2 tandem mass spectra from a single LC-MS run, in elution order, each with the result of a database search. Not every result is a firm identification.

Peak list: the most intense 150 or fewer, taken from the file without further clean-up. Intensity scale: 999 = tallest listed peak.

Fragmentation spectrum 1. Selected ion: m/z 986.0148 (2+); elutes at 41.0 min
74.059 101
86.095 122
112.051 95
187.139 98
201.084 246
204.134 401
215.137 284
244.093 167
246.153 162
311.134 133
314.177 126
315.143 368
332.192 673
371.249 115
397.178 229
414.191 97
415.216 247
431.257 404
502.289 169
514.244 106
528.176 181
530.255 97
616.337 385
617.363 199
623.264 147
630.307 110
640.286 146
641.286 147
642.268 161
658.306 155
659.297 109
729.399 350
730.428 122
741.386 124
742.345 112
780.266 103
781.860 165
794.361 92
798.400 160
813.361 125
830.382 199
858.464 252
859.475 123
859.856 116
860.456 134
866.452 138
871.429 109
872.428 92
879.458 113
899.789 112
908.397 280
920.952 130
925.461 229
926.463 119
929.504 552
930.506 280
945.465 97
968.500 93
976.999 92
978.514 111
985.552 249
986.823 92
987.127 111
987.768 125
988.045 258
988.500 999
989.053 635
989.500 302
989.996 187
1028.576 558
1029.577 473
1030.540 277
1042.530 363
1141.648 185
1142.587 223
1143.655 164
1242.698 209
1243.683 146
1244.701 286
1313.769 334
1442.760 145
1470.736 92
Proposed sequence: TLAENEATIVAELNAVQGK
Posterior probability: 70%
Next best: ALTENEATIVAELNAVQGK (confidence 25%)
Ion assignments (first sequence):
* 74.06 = a1
* 86.10 = imm(L/I)
* 187.14 = a2
* 201.08 = int. AE
* 204.13 = y2
* 215.14 = b2
* 244.09 = int. EN
* 332.19 = y3
* 415.22 = b4
* 431.26 = y4
* 502.29 = y5
* 616.34 = y6
* 630.31 = a6
* 640.29 = b6-H2O
* 641.29 = b6-NH3
* 658.31 = b6
* 813.36 = b8-NH3
* 830.38 = b8
* 858.46 = y8
* 859.48 = y8 13C
* 925.46 = b9-H2O
* 926.46 = b9-H2O 13C
* 929.50 = y9
* 930.51 = y9 13C
* 977.00 = parent-H2O++
* 1028.58 = y10
* 1029.58 = y10 13C
* 1042.53 = b10
* 1141.65 = y11
* 1242.70 = y12
* 1442.76 = y14

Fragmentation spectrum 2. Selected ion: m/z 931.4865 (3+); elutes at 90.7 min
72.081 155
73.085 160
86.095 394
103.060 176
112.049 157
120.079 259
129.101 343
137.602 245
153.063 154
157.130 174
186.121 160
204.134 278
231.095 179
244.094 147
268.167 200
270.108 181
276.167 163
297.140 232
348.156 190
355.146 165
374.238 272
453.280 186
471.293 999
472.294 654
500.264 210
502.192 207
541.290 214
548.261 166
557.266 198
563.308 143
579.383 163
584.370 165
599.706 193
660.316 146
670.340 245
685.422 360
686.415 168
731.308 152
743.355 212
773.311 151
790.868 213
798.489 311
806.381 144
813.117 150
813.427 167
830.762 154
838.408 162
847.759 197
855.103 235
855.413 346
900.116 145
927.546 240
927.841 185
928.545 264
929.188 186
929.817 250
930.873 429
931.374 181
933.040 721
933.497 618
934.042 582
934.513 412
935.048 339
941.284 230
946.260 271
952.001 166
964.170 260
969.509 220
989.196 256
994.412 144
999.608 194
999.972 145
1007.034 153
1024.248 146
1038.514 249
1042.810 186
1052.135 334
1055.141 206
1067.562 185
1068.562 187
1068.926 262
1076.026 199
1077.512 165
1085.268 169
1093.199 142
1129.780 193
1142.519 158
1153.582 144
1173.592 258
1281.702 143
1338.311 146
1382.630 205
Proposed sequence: N(deam)ALEQLGQIVADQLENGAEITLPGIGK
Posterior probability: 75%
Next best: NALEQ(deam)LGQIVADQLENGAEITLPGIGK (confidence 10%)
Ion assignments (first sequence):
* 72.08 = imm(V)
* 86.10 = imm(L/I)
* 129.10 = y1-H2O
* 186.12 = y2-H2O
* 204.13 = y2
* 374.24 = y4
* 471.29 = y5
* 472.29 = y5 13C
* 557.27 = b5
* 584.37 = y6
* 670.34 = b6
* 685.42 = y7
* 798.49 = y8
* 838.41 = b8-NH3
* 855.41 = b8
* 927.55 = y9
* 928.55 = y9 13C
* 969.51 = y19++
* 1067.56 = b10
* 1068.56 = b10 13C

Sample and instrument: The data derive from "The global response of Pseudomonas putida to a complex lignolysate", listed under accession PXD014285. Source species: Pseudomonas putida KT2440. Sample conditions: strain: KT2440; material: cell pellet; time: 10 hours. Digestion was done with trypsin. Recorded on 6550 iFunnel Q-TOF LC/MS.